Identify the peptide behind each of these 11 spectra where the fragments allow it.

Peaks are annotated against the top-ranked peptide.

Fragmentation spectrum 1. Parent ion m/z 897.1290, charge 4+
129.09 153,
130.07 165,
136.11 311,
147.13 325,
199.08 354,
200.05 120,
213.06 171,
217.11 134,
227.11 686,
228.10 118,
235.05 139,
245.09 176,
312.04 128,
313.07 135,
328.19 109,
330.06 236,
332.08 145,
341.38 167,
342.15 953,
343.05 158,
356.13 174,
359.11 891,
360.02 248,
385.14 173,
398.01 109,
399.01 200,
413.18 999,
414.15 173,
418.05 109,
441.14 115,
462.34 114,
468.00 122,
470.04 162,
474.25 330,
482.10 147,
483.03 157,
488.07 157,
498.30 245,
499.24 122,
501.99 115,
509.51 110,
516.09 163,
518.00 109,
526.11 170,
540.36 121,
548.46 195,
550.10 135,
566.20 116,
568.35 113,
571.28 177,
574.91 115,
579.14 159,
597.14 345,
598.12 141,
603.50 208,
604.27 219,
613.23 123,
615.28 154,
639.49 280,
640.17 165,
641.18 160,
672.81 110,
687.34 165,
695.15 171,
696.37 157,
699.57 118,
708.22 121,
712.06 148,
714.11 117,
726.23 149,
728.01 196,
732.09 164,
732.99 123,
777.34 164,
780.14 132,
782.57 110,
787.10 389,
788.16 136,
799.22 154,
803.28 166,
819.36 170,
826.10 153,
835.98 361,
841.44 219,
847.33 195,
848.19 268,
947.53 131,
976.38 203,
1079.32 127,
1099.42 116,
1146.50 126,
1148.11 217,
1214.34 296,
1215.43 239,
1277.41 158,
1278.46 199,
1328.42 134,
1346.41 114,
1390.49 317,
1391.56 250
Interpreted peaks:
129.09: y1-H2O
130.07: y1-NH3
147.13: y1
217.11: a2
227.11: b2-H2O
245.09: b2
342.15: b3
359.11: y3
360.02: y3 M+1
474.25: y4
574.91: y10++
639.49: b12++
787.10: y14-H3PO4++ or y13++
803.28: b8
835.98: y14++
847.33: y7
976.38: y8
1346.41: y12-H3PO4
1390.49: b13
1391.56: b13 M+1
Potential peptides:
  MLPHAPGVQM[+15.9949]QAIPEDAIPEES[+79.9663]GDEDEEDPDK 60%
  M[+15.9949]LPHAPGVQMQAIPEDAIPEES[+79.9663]GDEDEEDPDK 25%
  MLPH[+15.9949]APGVQMQAIPEDAIPEES[+79.9663]GDEDEEDPDK 5%
The site of the modification is ambiguous.
Measured neutral mass: 3584.487 Da

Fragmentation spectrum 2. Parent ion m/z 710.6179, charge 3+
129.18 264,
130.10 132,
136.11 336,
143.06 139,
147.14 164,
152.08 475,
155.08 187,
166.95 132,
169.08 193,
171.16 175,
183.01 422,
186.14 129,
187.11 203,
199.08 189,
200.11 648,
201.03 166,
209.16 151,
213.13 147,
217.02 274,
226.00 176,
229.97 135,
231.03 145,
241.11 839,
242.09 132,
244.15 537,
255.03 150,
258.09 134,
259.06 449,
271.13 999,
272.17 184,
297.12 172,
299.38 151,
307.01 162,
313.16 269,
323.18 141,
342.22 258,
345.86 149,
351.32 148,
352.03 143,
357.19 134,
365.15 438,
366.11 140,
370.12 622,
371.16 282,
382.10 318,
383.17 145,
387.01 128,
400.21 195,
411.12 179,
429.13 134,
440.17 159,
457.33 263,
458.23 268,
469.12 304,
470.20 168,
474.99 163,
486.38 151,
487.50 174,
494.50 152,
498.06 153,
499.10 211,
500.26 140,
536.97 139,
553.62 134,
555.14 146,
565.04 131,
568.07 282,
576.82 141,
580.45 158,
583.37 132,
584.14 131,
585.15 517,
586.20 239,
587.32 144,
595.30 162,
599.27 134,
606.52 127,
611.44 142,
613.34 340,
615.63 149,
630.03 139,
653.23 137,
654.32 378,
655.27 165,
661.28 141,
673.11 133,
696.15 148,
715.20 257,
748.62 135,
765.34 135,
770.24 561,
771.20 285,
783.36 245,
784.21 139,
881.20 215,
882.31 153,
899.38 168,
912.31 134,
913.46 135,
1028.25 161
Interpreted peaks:
147.14: y1
200.11: b2
244.15: y2
271.13: b3
313.16: y3-H3PO4
370.12: b4
400.21: y4-H3PO4
411.12: y3
457.33: b5
498.06: y4
585.15: y5
715.20: b7
770.24: y7
771.20: y7 M+1
899.38: y8
1028.25: y9
Potential peptides:
  AQAVSEEEEEEEGQSSS[+79.9663]PK 98%
Elemental formula: C81H129N22O43P | Intensity explained: 27% | Cleavages seen: 13 of 18 | Measured neutral mass: 2128.832 Da | Order not shown by the fragments: A1-Q2, G13-Q14

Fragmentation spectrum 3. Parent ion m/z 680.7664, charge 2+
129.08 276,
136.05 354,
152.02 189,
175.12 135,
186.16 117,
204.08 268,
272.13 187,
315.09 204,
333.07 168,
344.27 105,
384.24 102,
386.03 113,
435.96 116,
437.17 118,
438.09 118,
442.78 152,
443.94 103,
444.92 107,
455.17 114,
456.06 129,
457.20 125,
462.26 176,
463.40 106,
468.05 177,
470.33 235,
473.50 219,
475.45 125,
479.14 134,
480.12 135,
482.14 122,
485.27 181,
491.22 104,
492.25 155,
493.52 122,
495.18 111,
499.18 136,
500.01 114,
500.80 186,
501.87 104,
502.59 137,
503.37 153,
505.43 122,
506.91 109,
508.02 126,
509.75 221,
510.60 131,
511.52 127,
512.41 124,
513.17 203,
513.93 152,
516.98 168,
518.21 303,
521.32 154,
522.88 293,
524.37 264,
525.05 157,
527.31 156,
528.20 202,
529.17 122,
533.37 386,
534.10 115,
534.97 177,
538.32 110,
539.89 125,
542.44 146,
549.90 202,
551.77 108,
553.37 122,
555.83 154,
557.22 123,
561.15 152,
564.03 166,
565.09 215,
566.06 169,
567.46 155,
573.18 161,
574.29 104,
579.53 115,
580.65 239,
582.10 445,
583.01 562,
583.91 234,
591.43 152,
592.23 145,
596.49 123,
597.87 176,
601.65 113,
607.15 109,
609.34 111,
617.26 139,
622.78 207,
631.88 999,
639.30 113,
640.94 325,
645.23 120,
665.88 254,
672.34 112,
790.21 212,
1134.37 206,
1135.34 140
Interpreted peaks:
129.08: y1-H2O
186.16: b2
204.08: y2
333.07: y3
344.27: b4
455.17: b5-H2O
456.06: b5-NH3
462.26: y4
617.26: b7
631.88: parent-H3PO4++
790.21: y8-H3PO4
1134.37: y12-H3PO4
1135.34: y12-H3PO4 M+1
Potential peptides:
  KGSAEGSS[+79.9663]DEEGK 70%
  KGSAEGS[+79.9663]SDEEGK 25%
The site of the modification is ambiguous.
Measured neutral mass: 1359.518 Da

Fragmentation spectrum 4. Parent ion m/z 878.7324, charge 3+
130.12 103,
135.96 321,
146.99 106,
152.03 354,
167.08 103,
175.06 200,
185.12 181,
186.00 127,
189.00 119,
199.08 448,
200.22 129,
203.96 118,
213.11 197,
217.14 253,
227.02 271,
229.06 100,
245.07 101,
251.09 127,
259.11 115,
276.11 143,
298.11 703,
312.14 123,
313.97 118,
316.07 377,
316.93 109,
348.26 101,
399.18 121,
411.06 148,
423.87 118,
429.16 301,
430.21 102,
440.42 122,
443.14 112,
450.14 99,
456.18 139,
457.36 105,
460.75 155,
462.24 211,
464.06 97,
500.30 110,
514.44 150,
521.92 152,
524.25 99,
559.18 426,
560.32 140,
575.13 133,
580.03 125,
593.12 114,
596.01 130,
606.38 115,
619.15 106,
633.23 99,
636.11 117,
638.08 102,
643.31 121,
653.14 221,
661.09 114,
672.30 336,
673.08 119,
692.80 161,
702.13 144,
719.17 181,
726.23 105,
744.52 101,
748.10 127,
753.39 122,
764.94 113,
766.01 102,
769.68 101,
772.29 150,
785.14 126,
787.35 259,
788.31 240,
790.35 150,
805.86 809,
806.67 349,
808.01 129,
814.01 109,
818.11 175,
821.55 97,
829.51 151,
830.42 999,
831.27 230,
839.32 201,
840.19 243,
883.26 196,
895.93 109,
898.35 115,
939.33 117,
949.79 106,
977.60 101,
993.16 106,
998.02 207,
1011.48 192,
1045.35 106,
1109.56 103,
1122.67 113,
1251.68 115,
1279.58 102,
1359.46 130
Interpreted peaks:
175.06: y1
189.00: a2
199.08: b2-H2O
259.11: y2-NH3
276.11: y2
298.11: b3-H2O
316.07: b3
429.16: b4
430.21: b4 M+1
462.24: y4
524.25: b5-H2O
559.18: y5
560.32: y5 M+1
672.30: y6
692.80: y12++
787.35: y7
790.35: b7-H2O
839.32: b8-H3PO4
1011.48: y9
Potential peptides:
  DTVIIVS[+79.9663]EPSEDEESHDLPSVTR 45%
  DTVIIVSEPS[+79.9663]EDEESHDLPSVTR 35%
  DTVIIVSEPSEDEES[+79.9663]HDLPSVTR 15%
The site of the modification is ambiguous.
Measured neutral mass: 2633.175 Da

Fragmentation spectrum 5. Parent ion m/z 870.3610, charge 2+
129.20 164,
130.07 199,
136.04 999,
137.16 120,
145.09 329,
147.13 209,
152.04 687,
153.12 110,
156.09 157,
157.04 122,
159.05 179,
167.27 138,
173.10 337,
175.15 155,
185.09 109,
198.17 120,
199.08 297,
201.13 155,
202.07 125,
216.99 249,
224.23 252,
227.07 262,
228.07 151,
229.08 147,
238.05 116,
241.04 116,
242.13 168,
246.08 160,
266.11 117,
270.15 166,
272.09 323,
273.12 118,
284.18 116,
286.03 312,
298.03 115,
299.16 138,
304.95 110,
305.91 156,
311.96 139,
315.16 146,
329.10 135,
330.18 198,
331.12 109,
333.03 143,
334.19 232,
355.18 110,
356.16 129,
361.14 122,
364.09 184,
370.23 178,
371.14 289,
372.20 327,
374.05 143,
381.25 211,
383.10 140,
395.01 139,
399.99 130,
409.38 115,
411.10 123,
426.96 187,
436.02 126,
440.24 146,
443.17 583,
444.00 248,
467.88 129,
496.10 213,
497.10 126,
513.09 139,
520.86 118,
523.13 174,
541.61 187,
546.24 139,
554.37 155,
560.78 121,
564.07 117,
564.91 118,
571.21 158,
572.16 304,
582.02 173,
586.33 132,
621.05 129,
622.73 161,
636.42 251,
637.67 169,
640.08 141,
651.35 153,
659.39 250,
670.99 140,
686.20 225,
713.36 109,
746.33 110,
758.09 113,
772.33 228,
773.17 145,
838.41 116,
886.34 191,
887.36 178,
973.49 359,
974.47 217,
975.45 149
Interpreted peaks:
145.09: a2
147.13: y1
173.10: b2
242.13: b3-H3PO4
246.08: y2
311.96: a3
315.16: y3-H3PO4
371.14: b4-H3PO4
372.20: y4-H3PO4
443.17: y5-H3PO4
571.21: b6-H3PO4
572.16: y6-H3PO4
659.39: y7-H3PO4
772.33: b8-H3PO4 or y8-H3PO4
973.49: y10-H3PO4
974.47: y10-H3PO4 M+1
Potential peptides:
  TAS[+79.9663]ESISNLSEAGS[+79.9663]VK 80%
  TASES[+79.9663]ISNLSEAGS[+79.9663]VK 10%
The site of the modification is ambiguous.
Measured neutral mass: 1738.707 Da

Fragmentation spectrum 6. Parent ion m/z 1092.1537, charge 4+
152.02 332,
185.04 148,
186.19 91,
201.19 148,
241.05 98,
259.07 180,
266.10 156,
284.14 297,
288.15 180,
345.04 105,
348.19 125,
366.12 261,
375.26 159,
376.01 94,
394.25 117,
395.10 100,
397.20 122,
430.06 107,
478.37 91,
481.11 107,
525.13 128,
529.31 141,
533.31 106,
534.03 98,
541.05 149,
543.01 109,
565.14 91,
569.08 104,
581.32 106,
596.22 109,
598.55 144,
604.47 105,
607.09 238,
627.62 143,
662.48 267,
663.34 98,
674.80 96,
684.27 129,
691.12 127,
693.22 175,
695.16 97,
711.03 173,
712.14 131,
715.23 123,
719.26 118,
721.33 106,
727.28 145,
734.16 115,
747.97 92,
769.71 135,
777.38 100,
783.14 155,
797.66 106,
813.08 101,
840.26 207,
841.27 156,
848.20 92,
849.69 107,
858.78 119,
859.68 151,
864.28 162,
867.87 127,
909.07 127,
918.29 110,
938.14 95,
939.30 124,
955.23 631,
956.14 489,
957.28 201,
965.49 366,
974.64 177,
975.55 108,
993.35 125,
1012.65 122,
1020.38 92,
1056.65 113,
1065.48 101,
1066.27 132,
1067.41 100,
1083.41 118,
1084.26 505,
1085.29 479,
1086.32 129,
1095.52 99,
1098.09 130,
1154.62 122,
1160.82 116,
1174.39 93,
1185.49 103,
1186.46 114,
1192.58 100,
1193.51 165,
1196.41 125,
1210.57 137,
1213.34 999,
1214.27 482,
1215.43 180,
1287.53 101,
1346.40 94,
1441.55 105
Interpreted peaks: -
Potential peptides: no reliable match
Measured neutral mass: 4364.586 Da

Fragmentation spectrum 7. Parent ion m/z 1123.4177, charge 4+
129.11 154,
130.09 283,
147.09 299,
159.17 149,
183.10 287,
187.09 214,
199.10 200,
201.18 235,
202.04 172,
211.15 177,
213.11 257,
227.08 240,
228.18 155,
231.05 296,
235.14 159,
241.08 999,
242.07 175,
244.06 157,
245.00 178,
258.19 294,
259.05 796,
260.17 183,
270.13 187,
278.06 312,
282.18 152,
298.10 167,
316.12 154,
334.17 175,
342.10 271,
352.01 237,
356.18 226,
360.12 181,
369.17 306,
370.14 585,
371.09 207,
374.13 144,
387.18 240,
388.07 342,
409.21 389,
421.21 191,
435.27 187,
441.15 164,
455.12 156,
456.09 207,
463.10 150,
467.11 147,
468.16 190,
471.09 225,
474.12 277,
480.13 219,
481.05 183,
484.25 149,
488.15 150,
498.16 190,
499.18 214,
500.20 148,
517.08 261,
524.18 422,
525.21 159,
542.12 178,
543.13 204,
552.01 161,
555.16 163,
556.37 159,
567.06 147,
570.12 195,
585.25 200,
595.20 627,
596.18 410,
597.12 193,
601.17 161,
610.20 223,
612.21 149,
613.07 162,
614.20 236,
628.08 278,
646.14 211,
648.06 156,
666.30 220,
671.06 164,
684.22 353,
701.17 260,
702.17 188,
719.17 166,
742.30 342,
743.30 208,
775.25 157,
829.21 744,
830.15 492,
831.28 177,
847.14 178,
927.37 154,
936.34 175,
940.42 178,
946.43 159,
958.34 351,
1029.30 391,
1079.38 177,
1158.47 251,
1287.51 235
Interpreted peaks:
130.09: y1-NH3
147.09: y1
231.05: b2
278.06: y2
298.10: y5++
342.10: b3-H2O
409.21: y3
456.09: b4-H2O
474.12: b4
524.18: y4
525.21: y4 M+1
543.13: b5-H2O
595.20: y5
701.17: b7-H2O
719.17: b7
742.30: y6
743.30: y6 M+1
829.21: y7 or b8-H2O
958.34: y8
1029.30: y9
1158.47: y10
1287.51: y11
Potential peptides:
  DDENSSAQVQEEEEEEEEEDGLS[+79.9663]EAGEEEEAESFADMMK with an M+1 precursor 98%
Elemental formula: C174H262N43O90PS2 | Intensity explained: 28% | Cleavages seen: 13 of 38 | Measured neutral mass: 4489.642 Da (M+1 peak) | Order not shown by the fragments: E3-N4, S5-A7, Q8-E28, E32-S33

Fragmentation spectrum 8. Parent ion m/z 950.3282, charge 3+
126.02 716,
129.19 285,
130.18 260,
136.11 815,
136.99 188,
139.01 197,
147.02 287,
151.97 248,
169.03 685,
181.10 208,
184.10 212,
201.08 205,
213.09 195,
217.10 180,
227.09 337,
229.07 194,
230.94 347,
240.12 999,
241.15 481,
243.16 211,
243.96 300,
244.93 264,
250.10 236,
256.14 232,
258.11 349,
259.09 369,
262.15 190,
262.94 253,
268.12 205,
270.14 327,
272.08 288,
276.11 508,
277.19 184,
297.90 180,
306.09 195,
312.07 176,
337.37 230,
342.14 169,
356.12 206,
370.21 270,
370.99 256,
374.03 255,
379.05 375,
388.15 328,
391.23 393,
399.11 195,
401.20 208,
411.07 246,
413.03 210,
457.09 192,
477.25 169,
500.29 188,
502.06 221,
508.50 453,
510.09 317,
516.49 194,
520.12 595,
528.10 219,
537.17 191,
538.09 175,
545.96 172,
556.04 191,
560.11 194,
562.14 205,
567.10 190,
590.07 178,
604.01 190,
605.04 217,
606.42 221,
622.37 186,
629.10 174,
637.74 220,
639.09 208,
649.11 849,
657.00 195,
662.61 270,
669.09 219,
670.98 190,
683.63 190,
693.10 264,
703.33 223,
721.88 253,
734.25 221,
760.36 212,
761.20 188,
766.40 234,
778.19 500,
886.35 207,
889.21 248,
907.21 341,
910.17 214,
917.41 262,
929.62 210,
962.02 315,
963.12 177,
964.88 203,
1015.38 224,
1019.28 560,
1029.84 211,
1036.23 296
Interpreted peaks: -
Potential peptides: unidentified
Measured neutral mass: 2847.963 Da

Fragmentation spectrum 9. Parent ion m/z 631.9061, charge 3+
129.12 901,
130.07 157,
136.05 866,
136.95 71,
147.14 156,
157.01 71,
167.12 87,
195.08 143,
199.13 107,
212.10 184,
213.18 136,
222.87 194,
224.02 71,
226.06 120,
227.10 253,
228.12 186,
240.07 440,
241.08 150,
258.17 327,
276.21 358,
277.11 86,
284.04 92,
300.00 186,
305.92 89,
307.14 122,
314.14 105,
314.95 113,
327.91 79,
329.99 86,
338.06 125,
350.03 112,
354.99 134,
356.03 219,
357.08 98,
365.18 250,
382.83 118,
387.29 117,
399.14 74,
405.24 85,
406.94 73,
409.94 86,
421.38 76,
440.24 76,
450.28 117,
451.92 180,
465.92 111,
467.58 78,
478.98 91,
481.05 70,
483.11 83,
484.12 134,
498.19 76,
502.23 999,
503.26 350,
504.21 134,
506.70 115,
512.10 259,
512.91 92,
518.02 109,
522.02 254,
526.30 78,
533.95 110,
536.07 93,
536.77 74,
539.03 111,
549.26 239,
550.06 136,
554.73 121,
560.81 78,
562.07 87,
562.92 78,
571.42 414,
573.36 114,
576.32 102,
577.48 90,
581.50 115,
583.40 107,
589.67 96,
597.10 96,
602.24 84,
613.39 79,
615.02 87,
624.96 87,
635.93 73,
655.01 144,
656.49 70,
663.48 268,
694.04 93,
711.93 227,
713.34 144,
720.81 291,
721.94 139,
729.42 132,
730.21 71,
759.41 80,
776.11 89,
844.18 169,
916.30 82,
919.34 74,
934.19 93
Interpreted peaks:
129.12: y1-H2O
147.14: y1
240.07: b2-H2O
258.17: b2
276.21: y2
405.24: y3
502.23: y4
503.26: y4 M+1
613.39: y5-NH3
729.42: y6
Potential peptides:
  EQDS[+79.9663]DVS[+79.9663]EDVKPEEK 99%
Elemental formula: C70H114N18O39P2 | Intensity explained: 24% | Cleavages seen: 6 of 14 | Measured neutral mass: 1892.696 Da | Order not shown by the fragments: E1-Q2, D3-D9, V10-K11

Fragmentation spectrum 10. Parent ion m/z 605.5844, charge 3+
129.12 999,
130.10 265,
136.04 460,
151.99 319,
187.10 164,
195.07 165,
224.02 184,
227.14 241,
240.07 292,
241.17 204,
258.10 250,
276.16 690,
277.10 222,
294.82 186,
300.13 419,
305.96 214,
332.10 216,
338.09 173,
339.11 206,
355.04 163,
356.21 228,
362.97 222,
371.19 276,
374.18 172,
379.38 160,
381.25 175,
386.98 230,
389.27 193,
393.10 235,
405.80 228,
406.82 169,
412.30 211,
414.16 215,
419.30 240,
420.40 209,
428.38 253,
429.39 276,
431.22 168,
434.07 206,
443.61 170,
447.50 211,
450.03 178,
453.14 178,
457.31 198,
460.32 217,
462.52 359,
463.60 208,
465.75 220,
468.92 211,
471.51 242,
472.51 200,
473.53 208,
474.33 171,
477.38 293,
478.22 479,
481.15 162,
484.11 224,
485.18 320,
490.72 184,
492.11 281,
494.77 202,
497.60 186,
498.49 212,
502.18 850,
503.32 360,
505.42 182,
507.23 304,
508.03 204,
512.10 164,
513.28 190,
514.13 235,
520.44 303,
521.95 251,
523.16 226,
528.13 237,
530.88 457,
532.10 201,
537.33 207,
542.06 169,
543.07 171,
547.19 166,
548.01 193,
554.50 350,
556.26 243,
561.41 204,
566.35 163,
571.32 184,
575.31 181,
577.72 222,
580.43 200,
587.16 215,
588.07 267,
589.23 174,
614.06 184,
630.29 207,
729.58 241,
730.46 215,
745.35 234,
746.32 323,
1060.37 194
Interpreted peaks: -
Potential peptides: no peptide assigned
Measured neutral mass: 1813.731 Da

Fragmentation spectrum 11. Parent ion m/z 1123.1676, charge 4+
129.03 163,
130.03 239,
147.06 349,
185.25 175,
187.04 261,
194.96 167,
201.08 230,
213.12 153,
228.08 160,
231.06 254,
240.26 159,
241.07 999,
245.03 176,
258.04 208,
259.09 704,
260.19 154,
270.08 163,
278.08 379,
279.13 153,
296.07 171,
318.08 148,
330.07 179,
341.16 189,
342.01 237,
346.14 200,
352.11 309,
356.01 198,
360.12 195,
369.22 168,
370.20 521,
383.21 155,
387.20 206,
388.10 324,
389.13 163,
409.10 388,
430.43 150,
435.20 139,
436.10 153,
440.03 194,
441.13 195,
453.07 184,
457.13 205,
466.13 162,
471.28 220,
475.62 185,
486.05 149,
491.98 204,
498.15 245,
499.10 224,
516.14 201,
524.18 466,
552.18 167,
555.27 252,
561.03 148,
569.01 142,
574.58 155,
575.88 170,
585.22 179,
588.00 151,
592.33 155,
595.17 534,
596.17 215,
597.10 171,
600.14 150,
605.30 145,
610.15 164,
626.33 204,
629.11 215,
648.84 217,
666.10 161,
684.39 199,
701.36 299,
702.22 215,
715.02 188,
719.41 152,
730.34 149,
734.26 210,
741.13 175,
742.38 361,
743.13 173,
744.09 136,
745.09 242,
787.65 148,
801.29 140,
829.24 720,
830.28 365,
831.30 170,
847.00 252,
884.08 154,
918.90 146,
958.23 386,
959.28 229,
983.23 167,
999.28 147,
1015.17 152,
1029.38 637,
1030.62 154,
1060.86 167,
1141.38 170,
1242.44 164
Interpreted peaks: -
Potential peptides: no confident match
Measured neutral mass: 4488.641 Da

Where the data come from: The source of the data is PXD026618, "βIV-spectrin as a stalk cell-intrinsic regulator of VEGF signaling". Sample species: Mus musculus. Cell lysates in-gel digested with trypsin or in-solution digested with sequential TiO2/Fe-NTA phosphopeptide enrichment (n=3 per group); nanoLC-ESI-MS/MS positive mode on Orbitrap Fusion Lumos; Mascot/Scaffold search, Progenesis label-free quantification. Data were collected on Orbitrap Fusion Lumos. The fragment scans are low resolution (about ±0.5 m/z).